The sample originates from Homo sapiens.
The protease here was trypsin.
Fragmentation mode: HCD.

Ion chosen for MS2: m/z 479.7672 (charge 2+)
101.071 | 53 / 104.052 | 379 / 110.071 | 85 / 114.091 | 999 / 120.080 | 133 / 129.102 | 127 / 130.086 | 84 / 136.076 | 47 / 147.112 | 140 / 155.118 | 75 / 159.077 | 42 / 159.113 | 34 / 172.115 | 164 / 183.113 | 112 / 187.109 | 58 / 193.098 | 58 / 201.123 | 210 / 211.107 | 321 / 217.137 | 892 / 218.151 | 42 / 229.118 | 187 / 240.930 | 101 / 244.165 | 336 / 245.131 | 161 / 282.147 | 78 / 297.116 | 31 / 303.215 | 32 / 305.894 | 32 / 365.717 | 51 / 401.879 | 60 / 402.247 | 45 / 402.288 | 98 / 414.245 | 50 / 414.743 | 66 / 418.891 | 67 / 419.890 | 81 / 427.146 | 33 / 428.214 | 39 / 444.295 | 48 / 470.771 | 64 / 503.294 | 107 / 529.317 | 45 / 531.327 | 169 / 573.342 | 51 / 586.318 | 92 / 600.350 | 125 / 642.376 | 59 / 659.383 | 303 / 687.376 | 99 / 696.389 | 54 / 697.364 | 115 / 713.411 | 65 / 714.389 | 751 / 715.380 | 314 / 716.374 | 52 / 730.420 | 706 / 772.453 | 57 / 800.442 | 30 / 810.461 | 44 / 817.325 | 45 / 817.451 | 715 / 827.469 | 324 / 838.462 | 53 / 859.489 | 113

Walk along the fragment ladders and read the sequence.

A precursor at m/z 479.7672 with charge 2+ means a neutral mass of 957.520 Da.

The y ions, taken from the C-terminus, build up from water plus a proton (19.018):
y1 147.112: +128.094 = K
y2 303.215: +156.103 = R
y3 402.288: +99.073 = V
y4 531.327: +129.039 = E
y5 659.383: +128.056 = Q
y6 730.420: +71.037 = A
y7 817.451: +87.031 = S
Remaining mass between the last y ion and MH+: 141.08 = V with the terminal +42.01

b series from the N-terminal end, starting value H+ (1.007):
b2 229.118: +228.111 = possibly D + L/I, or E + V, or M + P (order not shown)
b4 428.214: +199.096 = possibly A + Q (order not shown)

[+42.0106]-VSAQEVRK is the matched peptide, and its calculated mass is 957.524 Da.

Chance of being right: 99%
Assignments:
101.071 imm Q
114.091 a1
129.102 y1-18
130.086 y1-17
147.112 y1
159.077 internal SA
201.123 a2
211.107 b2-18
229.118 b2
282.147 b3-18
303.215 y2
365.717 y6^2+
402.288 y3
428.214 b4
470.771 precursor-18^2+
531.327 y4
659.383 y5
730.420 y6
817.451 y7